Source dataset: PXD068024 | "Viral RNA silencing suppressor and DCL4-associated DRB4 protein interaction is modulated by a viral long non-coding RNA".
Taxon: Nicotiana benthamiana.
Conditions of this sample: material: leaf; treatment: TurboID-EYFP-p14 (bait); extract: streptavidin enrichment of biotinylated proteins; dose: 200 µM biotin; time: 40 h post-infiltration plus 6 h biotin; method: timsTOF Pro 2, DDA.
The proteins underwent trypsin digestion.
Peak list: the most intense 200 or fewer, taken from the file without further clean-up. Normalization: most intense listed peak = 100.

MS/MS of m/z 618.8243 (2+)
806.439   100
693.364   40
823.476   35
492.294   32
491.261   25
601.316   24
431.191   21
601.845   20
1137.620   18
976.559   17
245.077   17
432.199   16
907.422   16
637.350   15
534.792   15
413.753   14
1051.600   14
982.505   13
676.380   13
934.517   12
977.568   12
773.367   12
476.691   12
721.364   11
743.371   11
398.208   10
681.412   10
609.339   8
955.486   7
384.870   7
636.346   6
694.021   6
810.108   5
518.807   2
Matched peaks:
m/z 492.294: y4
m/z 636.346: y6 +GS
m/z 693.364: y7 +G
m/z 806.439: y8 +I
m/z 976.559: y10 +AV
m/z 431.191: b4
m/z 977.568: y10 M+1
Likeliest peptide: EMAVIGGSGLFR [probable]
Theoretical neutral mass: 1235.6332 Da | Explained intensity: 38% | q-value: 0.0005 | Precursor neutral mass: 1235.634 Da